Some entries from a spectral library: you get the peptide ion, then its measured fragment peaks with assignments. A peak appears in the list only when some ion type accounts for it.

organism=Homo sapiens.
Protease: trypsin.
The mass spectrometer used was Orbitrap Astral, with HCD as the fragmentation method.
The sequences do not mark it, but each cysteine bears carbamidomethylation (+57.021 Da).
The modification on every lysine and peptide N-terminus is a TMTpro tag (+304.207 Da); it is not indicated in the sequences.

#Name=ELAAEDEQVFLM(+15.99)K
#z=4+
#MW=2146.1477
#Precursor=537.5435
Mass int ion
120.080 18 imm. F
305.215 68 intact tag
356.221 12 y3++
451.317 17 y1+
543.316 40 y6++
547.337 27 b2+
598.351 27 y2+
618.377 100 b3+
689.416 32 b4+
694.406 13 y3-NH3+
711.432 47 y3+
858.509 25 y4+
933.483 9 b6+
END
Conf.: 99%

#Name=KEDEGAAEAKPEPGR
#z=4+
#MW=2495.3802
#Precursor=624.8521
Mass int ion
175.119 30 y1+
305.214 15 intact tag
312.165 22 y3-NH3+
329.192 100 y3+
369.267 8 b1++
433.785 6 b2++
491.298 41 b3++
529.818 15 y7++
555.288 63 y5+
555.817 5 b4++
584.327 5 b5++
594.339 7 y8++
619.846 17 b6++
620.600 5 precursor-NH3++++
620.857 5 y9-H2O++
655.370 10 b7++
693.888 12 y11++
719.886 8 b8++
723.403 25 b12+++
755.406 21 b9++
758.404 26 y12++
774.756 11 b14+++
815.929 6 y13++
880.446 6 y14++
981.584 5 b3+
987.587 6 y6+
1058.633 6 y7+
1258.709 5 y9+
1386.770 5 y11+
END
Conf.: 99%

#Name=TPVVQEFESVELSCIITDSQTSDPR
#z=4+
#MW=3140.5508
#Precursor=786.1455
Mass int ion
120.080 13 imm. F
159.112 3 SV-CO internal
175.119 12 y1+
187.108 4 SV internal
199.072 2 ES-H2O internal
201.122 1 LS internal
213.087 2 DP internal
217.082 2 ES internal
227.175 2 II internal
228.134 7 VQ internal
229.118 2 VE internal
246.127 3 CI-CO internal
248.070 4 SC internal
249.122 5 EF-CO internal
254.162 2 y2-H2O+
255.144 6 y2-NH3+
258.108 6 QE internal
272.171 100 y2+
274.122 1 CI internal
277.118 5 EF internal
298.139 2 ESV-H2O internal
316.149 4 ESV internal
342.202 2 VEL internal
346.140 2 FES-H2O internal
357.176 3 VQE internal
361.155 4 LSC internal
364.151 2 FES internal
388.149 2 EFE-H2O internal
405.175 1 QEF internal
406.159 2 EFE internal
406.262 19 b1+
429.231 2 SVEL internal
432.173 2 TDSQ internal
445.195 2 ESVE internal
474.230 4 y4+
485.301 2 b2-H2O+
534.223 2 QEFE internal
574.387 4 a3+
575.278 8 y5+
602.382 42 b3+
673.457 2 a4+
701.452 23 b4+
790.369 7 y7+
829.511 10 b5+
905.400 3 y8+
958.554 12 b6+
1006.436 7 y9+
1007.445 8 y9+ isotope
1119.524 2 y10+
1479.673 1 y13+
1480.680 2 y13+ isotope
END
Conf.: 99%

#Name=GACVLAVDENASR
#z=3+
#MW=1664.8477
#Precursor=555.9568
Mass int ion
158.092 13 y1-NH3+
175.118 31 y1+
315.131 14 ENA internal
433.270 60 b2+
558.261 12 y5-H2O+
576.270 41 y5+
593.301 76 b3+
691.299 56 y6+
692.369 100 b4+
790.367 34 y7+
861.402 98 y8+
876.499 13 b6+
974.491 14 y9+
END
Conf.: 99%